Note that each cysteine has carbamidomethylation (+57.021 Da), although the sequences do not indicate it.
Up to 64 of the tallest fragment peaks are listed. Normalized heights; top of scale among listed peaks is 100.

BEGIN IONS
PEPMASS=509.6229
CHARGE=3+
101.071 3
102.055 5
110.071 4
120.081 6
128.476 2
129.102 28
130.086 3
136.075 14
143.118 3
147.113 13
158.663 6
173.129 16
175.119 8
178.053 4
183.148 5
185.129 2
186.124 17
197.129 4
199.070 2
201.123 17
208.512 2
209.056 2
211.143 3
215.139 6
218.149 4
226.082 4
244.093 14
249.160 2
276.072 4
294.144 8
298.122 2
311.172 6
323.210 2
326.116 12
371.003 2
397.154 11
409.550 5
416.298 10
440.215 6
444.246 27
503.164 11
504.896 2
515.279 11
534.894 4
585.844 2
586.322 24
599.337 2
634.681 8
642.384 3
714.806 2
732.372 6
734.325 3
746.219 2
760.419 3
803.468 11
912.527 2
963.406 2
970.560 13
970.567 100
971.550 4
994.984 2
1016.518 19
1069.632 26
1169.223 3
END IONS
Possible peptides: {"ENITVPLQTDLRK": "confident, 99%"}
Modifications: none | Molecular formula: C66H115N19O22 | Calculated mass: 1525.8464 Da | Mass error: +0.3 ppm | Explained intensity: 39% | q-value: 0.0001 | Protein's organism: Homo sapiens
Fragment annotation:
101.071: imm Q
102.055: a1
129.102: y1-H2O
130.086: y1-NH3
147.113: y1
226.082: b2-H2O
244.093: b2
416.298: y3
440.215: b4-H2O
585.844: y10 2+
642.384: y11 2+
760.419: y6
970.567: y8
1069.632: y9

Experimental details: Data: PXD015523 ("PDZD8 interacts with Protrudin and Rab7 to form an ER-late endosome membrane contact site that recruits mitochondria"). The sample originates from Homo sapiens. Sample conditions: strain: HCT116; material: cells; treatment: DSP crosslinking; extract: immunoprecipitation, on-bead tryptic digest. For digestion, trypsin was used. Instrument: Q Exactive Plus. Peaks come from MaxQuant's processed lists, in which most multiply charged fragments are given as 1+.